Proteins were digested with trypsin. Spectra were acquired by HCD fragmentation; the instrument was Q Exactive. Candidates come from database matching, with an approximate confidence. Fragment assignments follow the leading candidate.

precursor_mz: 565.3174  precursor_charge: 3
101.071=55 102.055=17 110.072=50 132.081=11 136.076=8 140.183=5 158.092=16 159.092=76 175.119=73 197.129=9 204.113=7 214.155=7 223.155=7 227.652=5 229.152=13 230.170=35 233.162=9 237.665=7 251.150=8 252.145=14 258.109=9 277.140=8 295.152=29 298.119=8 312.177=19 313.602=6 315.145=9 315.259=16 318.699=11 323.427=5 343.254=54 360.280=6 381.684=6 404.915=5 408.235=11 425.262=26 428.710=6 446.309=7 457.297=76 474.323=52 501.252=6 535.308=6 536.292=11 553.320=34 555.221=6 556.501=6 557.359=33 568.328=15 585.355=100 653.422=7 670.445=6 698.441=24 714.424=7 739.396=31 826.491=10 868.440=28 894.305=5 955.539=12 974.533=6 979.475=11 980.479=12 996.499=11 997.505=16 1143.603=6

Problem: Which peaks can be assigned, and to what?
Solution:
* 175.119 = y1 +R
* 312.177 = y2 +H
* 425.262 = y3 +L
* 553.320 = y4 +Q
* 739.396 = y5 +W
* 868.440 = y6 +E
* 996.499 = y7 +Q
* 343.254 = b1 +(tmt)-L
* 457.297 = b2 +N
* 585.355 = b3 +Q
* 698.441 = b4 +L
* 826.491 = b5 +Q
* 955.539 = b6 +E
* 158.092 = y1-NH3
* 295.152 = y2-NH3
* 408.235 = y3-NH3
* 535.308 = y4-H2O
* 536.292 = y4-NH3
* 979.475 = y7-NH3
* 568.328 = b3-NH3
* 315.259 = a1
* 557.359 = a3
* 670.445 = a4
* 223.155 = internal LH-CO
* 251.150 = internal LH
* 258.109 = internal QE
* 315.145 = internal WQ
* 101.071 = Q immonium
* 102.055 = E immonium
* 110.072 = H immonium
* 159.092 = W immonium
* 230.170 = tag ion
* 980.479 = y7-NH3 isotope

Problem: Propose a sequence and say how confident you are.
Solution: (tmt)-LNQLQEWQLHR
Probability correct: 0.99